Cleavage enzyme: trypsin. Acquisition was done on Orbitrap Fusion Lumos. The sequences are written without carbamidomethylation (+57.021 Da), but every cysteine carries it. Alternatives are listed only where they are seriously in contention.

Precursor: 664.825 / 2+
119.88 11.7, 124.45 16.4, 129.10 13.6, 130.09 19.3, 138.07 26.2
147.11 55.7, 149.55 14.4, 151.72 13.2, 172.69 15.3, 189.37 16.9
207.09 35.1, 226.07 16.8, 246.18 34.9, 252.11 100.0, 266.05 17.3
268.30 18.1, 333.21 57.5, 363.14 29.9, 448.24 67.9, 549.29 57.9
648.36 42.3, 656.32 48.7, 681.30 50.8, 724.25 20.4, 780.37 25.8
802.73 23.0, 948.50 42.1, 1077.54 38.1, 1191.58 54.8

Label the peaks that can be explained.
- y1, 147.11
- y2, 246.18
- y3, 333.21
- y4, 448.24
- y5, 549.29
- y6, 648.36
- y9, 948.50
- y10, 1077.54
- y11, 1191.58
- b2, 252.11
- b6, 681.30
- b7, 780.37
- y1-18, 129.10
- y1-17, 130.09
- b3-18, 363.14
- precursor-17^2+, 656.32

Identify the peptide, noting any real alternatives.
1) HNESNVVTN[+0.9840]SVK, probability 98%

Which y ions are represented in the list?
y1, y2, y3, y4, y5, y6, y9, y10 and y11.